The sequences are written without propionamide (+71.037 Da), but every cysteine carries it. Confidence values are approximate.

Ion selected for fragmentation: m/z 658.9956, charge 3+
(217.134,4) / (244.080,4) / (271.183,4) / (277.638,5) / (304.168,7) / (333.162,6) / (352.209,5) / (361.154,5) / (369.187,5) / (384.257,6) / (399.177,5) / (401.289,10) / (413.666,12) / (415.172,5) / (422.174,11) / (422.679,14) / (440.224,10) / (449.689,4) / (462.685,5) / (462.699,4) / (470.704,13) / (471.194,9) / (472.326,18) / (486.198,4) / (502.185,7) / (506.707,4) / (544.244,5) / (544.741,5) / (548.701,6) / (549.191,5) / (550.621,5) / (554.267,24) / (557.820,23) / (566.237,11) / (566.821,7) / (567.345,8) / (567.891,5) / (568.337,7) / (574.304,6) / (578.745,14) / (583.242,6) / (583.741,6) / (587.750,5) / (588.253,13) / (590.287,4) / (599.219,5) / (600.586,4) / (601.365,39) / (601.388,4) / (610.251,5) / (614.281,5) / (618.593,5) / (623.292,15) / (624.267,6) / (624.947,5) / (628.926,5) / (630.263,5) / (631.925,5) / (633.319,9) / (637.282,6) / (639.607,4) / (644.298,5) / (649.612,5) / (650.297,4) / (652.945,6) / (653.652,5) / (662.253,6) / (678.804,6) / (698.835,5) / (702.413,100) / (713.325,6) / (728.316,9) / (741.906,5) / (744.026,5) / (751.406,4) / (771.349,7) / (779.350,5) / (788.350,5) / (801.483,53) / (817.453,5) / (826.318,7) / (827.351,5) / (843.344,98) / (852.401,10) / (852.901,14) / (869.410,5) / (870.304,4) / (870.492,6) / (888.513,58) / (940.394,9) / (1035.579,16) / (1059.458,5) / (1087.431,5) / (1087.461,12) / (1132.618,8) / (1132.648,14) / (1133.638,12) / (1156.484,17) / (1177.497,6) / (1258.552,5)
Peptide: (+27.99)-RPSANCDPFSVTEALIR
Estimated probability: 0.50
Close rivals: RPS(+27.99)ANCDPFSVTEALIR (prob. 0.30)
Localization is not certain.
Neutral mass: 1973.965 Da
Marked peaks for the leading candidate: 702.413 [y6], 843.344 [b7], 888.513 [y8], 801.483 [y7], 601.365 [y5], 554.267 [b5], 557.820 [y10-H2O^2+], 472.326 [y4], 1156.484 [b10-H2O], 1035.579 [y9], 578.745 [b10-H2O^2+], 470.704 [b8^2+], 413.666 [b7-NH3^2+], 1087.461 [b9], 422.174 [b7^2+], 440.224 [b4], 401.289 [y3], 940.394 [b8], 728.316 [b6], 566.821 [y10^2+], 826.318 [b7-NH3], 678.804 [b12-H2O^2+], 637.282 [b11^2+], 384.257 [y3-NH3], 369.187 [b3], 587.750 [b10^2+], 277.638 [b5^2+]

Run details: The origin of the sample is Homo sapiens. Sample conditions: material: cerebral cortex; clinical group: chronic traumatic encephalopathy; extract: sarkosyl-insoluble fraction. Cleavage enzyme: trypsin. Acquisition instrument: timsTOF Pro.